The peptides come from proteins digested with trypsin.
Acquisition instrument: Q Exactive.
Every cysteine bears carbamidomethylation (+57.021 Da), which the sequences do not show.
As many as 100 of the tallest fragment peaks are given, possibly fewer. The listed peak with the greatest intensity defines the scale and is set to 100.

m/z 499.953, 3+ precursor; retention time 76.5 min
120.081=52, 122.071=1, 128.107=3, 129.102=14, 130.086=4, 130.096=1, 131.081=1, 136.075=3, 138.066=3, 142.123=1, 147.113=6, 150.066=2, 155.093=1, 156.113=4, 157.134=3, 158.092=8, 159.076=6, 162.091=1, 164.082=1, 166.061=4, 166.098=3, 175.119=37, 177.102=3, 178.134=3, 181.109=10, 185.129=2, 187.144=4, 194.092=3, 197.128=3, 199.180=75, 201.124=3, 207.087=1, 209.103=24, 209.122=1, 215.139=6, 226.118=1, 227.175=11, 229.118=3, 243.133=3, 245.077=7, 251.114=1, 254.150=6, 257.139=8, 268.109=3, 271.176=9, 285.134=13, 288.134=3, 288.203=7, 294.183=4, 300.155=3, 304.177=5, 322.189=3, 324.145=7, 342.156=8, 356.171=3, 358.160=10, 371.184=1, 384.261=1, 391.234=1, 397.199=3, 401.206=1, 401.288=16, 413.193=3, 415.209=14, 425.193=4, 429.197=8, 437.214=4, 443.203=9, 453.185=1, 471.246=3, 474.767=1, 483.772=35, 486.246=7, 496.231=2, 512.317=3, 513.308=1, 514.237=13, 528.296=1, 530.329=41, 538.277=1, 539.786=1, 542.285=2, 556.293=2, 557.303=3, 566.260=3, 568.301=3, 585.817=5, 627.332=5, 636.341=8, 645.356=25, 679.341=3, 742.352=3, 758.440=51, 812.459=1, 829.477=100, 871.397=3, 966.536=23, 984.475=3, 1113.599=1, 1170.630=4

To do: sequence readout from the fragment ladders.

The precursor, m/z 499.953 with charge state 3+, has neutral mass 1496.837 Da.

The y series goes from the C-terminus, and its starting value is water plus a proton (19.018):
y1 175.119: +156.101 = R
y2 288.203: +113.084 = L/I
y3 401.288: +113.085 = L/I
y4 530.329: +129.041 = E
y5 645.356: +115.027 = D
y6 758.440: +113.084 = L/I
y7 829.477: +71.037 = A
y8 966.536: +137.059 = H
y9 1113.599: +147.063 = F
y10 1170.630: +57.031 = G
Remainder from the last y ion to MH+: 327.21 = a gap, left open

Reading, N- to C-terminus: [gap 327.21]GFHALDELLR (unresolved stretches are given as masses). Mass does not tell L from I, so L stands for either.

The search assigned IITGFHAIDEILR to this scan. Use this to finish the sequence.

327.21: IIT, 327.216 by calculation
Peptide mass: 1496.835 Da (calculated).

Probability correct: 99%
Peak labels:
  120.08 imm F
  131.08 int TG-CO
  157.13 int AI-CO
  158.09 y(1)-NH3+
  159.08 int TG
  175.12 y(1)+
  181.11 int HA-CO
  185.13 int AI
  187.14 int IT-CO
  197.13 int IT-H2O
  199.18 a(2)+
  201.12 int ID-CO
  209.10 int HA
  215.14 int IT
  227.18 b(2)+
  229.12 int ID
  243.13 int EI
  245.08 int DE
  257.14 int FH-CO
  271.18 y(2)-NH3+
  285.13 int FH
  288.20 y(2)+
  300.16 int AID
  322.19 int HAI
  342.16 int GFH
  356.17 int FHA
  358.16 int IDE
  384.26 y(3)-NH3+
  401.29 y(3)+
  413.19 int GFHA
  429.20 int AIDE
  437.21 int HAID
  443.20 int TGFH
  471.25 int IDEI
  474.77 y(8)-H2O++
  483.77 y(8)++
  512.32 y(4)-H2O+
  530.33 y(4)+
  557.30 y(9)++
  585.82 y(10)++
  627.33 y(11)-H2O++
  636.34 y(11)++
  645.36 y(5)+
  758.44 y(6)+
  829.48 y(7)+
  966.54 y(8)+
  1113.60 y(9)+
  1170.63 y(10)+